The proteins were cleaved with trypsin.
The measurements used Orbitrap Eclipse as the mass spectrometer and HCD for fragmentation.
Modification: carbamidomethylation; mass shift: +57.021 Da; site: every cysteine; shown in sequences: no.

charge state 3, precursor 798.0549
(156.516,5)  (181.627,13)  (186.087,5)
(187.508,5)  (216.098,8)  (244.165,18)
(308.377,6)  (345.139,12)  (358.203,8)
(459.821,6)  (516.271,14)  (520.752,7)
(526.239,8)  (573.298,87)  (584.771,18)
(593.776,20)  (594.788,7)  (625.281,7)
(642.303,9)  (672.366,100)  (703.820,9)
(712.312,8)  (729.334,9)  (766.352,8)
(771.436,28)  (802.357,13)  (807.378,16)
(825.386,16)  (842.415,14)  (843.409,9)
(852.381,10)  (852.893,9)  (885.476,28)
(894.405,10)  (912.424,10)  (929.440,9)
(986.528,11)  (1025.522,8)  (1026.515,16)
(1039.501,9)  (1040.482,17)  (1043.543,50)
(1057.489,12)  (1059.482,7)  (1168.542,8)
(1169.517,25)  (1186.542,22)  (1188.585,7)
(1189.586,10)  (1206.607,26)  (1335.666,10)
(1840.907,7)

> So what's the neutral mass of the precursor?
Taking the proton mass 1.00728 off the m/z and then multiplying by 3 gives 2391.143 Da.

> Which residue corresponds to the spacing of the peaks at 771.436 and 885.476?
The gap amounts to 114.040; the matching residue is asparagine (N) at residue mass 114.043.

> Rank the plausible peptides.
1. QGTFHASISQEYGTNVVGGTNPK 99%

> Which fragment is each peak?
  186.09 b2
  216.10 int SQ
  244.17 y2
  345.14 int SQE
  358.20 y3
  516.27 y5
  573.30 y6
  584.77 b11-H2O++
  593.78 b11++
  625.28 b6-NH3
  642.30 b6
  672.37 y7
  703.82 b13++
  712.31 b7-NH3
  729.33 b7
  771.44 y8
  802.36 b15-H2O++
  825.39 b8-NH3
  842.42 b8
  852.38 b16-NH3++
  885.48 y9
  912.42 b9-NH3
  929.44 b9
  986.53 y10
  1025.52 y11-H2O
  1026.52 y11-NH3
  1039.50 b10-H2O
  1040.48 b10-NH3
  1043.54 y11
  1057.49 b10
  1168.54 b11-H2O
  1169.52 b11-NH3
  1186.54 b11
  1188.59 y12-H2O
  1189.59 y12-NH3
  1206.61 y12
  1335.67 y13